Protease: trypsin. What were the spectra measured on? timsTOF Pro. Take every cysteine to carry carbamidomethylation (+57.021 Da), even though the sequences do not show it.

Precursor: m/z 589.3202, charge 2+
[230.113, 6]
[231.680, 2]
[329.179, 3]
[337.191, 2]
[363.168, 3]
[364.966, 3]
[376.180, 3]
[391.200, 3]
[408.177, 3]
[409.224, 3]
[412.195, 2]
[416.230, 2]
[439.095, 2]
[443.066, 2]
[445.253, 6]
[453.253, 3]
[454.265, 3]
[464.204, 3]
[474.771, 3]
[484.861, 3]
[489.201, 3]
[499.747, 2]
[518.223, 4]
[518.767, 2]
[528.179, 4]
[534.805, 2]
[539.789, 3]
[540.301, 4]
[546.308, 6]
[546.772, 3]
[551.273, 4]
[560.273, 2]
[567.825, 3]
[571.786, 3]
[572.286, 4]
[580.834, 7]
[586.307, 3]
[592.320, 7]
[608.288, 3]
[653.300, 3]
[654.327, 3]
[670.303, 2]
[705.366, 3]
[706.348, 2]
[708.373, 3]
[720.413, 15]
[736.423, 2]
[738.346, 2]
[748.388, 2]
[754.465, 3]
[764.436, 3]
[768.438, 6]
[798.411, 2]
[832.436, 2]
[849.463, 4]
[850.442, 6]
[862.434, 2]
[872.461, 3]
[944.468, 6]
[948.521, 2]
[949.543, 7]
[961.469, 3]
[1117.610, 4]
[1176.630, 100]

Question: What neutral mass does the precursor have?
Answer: M = (m/z − 1.00728) × 2 = 1176.626 Da.

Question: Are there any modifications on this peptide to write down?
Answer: No reportable modification.

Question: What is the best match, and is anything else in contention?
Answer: SAAVEKFQAAR
Certainty: secure

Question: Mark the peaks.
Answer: y4+ = 445.253 | y5+ +F = 592.320 | y6+ +K = 720.413 | y7+ +E = 849.463 | y8+ +V = 948.521 | y8++ = 474.771 | b3+ +SAA = 230.113 | b4+ +V = 329.179 | y7-NH3+ = 832.436 | y7-H2O++ = 416.230

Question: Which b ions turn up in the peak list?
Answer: b3 and b4.